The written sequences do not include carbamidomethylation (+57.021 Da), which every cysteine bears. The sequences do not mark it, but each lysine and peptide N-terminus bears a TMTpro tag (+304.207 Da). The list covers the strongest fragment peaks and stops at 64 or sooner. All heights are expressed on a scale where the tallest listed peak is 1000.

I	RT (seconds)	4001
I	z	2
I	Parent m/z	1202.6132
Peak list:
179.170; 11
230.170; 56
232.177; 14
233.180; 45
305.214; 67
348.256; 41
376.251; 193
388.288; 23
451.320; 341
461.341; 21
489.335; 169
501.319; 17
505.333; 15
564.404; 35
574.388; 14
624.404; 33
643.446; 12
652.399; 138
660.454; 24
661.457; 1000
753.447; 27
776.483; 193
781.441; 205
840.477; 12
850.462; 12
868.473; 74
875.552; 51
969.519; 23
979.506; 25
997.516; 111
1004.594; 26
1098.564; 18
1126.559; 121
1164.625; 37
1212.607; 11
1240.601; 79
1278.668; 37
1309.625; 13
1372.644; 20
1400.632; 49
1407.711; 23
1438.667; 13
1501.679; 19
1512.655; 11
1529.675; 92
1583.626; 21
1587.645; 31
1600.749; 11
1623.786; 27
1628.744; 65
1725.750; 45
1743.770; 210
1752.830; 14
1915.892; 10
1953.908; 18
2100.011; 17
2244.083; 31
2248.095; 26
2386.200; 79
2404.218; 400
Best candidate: ALYESEENCEVDPIK (99%)
Mods: only the fixed ones
Mass error: -0.3 ppm
Matched intensity: 90%
Bond coverage: 14 of 14
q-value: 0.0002
From protein: Ras/Rap GTPase-activating protein SynGAP (Syngap1, Q9QUH6)
Protein positions: 516-530
Neutral mass: 2403.212 Da
Order not shown by the fragments: none
Fragment annotation: y1 (451.320), y2 (564.404), y3 (661.457), y4 (776.483), y5 (875.552), y6 (1004.594), y7 (1164.625), y8 (1278.668), y9 (1407.711), y11 (1623.786), y12 (1752.830), y13 (1915.892), b1 (376.251), b2 (489.335), b3 (652.399), b4 (781.441), b5 (868.473), b6 (997.516), b7 (1126.559), b8 (1240.601), b9 (1400.632), b10 (1529.675), b11 (1628.744), b12 (1743.770), b14 (1953.908), y3-H2O (643.446), b5-H2O (850.462), b6-H2O (979.506), b10-NH3 (1512.655), b12-H2O (1725.750), a1 (348.256), a2 (461.341), a3 (624.404), a4 (753.447), a5 (840.477), a6 (969.519), a7 (1098.564), a8 (1212.607), a9 (1372.644), a10 (1501.679), a11 (1600.749), precursor (2404.218), cleaved tag (305.214)

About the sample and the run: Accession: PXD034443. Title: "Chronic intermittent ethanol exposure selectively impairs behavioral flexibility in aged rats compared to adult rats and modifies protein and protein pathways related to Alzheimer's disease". The sample material stems from Rattus norvegicus. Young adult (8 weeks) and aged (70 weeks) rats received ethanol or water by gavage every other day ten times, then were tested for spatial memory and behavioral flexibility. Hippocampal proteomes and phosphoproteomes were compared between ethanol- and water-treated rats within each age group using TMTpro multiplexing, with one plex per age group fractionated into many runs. Conditions of this sample: material: hippocampus; time: aged (70 weeks old at start); tmt mix: ethanol gavage and water gavage rats; fraction: 14. Digestion was done with trypsin. Instrument of acquisition: Q Exactive HF.